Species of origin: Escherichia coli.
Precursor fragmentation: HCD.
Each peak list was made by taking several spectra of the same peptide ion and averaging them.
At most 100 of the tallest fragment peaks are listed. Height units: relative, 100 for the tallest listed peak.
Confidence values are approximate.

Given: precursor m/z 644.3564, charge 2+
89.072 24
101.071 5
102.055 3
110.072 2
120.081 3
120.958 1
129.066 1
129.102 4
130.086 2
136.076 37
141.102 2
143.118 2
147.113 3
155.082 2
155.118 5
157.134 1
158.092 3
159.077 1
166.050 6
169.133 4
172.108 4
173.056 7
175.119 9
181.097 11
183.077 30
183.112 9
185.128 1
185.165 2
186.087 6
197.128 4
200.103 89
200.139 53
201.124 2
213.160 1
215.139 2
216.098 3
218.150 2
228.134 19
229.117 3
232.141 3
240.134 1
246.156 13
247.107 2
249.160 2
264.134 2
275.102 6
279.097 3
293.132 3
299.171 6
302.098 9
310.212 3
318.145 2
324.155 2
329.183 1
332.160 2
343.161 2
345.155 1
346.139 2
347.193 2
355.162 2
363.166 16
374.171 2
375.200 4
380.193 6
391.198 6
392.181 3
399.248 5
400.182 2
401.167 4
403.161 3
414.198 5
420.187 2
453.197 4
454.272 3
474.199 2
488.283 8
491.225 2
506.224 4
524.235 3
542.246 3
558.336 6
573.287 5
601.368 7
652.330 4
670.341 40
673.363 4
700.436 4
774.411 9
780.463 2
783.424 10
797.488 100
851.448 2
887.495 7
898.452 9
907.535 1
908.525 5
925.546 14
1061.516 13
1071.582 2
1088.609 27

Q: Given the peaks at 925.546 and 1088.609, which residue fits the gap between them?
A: With a residue mass of 163.063, tyrosine (Y) matches the gap of 163.063.

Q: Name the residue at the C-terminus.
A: Arginine (R)

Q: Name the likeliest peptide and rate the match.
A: AQYQPVILEAR, probability 0.99

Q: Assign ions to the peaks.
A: immonium Q at 101.071, immonium E at 102.055, immonium Y at 136.076, y1-NH3 at 158.092, PV-CO internal at 169.133, a2 at 172.108, y1 at 175.119, b2-NH3 at 183.077, VI-CO internal at 185.165, PV internal at 197.128, b2 at 200.103, VI internal at 213.160, y2 at 246.156, PVI internal at 310.212, b3-H2O at 345.155, b3-NH3 at 346.139, b3 at 363.166, y3 at 375.200, y7²⁺ at 399.248, QYQ internal at 420.187, y8-H2O²⁺ at 454.272, b4-NH3 at 474.199, y4 at 488.283, b4 at 491.225, y5 at 601.368, y6 at 700.436, y7-NH3 at 780.463, y7 at 797.488, y8-H2O at 907.535, y8-NH3 at 908.525, y8 at 925.546, y9-NH3 at 1071.582, y9 at 1088.609

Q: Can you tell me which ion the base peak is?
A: The peak at m/z 797.488 comes from y7, that is, the last 7 residues (PVILEAR), charge 1+.

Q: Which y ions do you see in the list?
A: y1, y2, y3, y4, y5, y6, y7, y8 and y9.

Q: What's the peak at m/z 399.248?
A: The signal at m/z 399.248 corresponds to y7²⁺, namely the last 7 residues (PVILEAR), charge 2+.

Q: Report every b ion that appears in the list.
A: b2, b3 and b4.